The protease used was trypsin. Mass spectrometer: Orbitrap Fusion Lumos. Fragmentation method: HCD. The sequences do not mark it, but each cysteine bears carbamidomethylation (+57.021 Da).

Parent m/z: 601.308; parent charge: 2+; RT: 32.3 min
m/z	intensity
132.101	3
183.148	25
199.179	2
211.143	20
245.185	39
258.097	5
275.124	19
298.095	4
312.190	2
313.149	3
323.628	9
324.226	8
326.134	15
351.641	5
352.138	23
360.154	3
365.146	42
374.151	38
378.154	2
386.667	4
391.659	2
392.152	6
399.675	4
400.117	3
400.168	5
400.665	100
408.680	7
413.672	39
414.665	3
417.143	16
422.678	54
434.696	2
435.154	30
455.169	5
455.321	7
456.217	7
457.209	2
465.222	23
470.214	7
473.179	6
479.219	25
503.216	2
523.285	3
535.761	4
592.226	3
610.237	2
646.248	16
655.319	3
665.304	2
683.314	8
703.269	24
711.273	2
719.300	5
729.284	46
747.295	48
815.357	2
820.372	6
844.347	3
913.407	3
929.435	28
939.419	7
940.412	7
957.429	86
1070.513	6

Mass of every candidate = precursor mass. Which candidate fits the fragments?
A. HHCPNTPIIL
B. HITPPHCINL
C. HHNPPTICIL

Choice A (HHCPNTPIIL).

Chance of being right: 99%
Peaks accounted for:
mz,ion
132.10,y1
183.15,internal PI-CO
211.14,internal PI
245.19,y2
275.12,b2
298.10,internal HC
312.19,internal TPI
313.15,internal PNT
323.63,b5^2
324.23,internal PII
365.15,b6-H2O^2
374.15,b6^2
413.67,b7-H2O^2
417.14,b3-H2O
422.68,b7^2
435.15,b3
455.32,y4
470.21,b8-H2O^2
473.18,internal CPNT
479.22,b8^2
523.29,internal PNTPI
535.76,b9^2
646.25,b5
719.30,a6
729.28,b6-H2O
747.30,b6
844.35,b7
929.44,a8
939.42,b8-H2O
940.41,b8-NH3
957.43,b8
1070.51,b9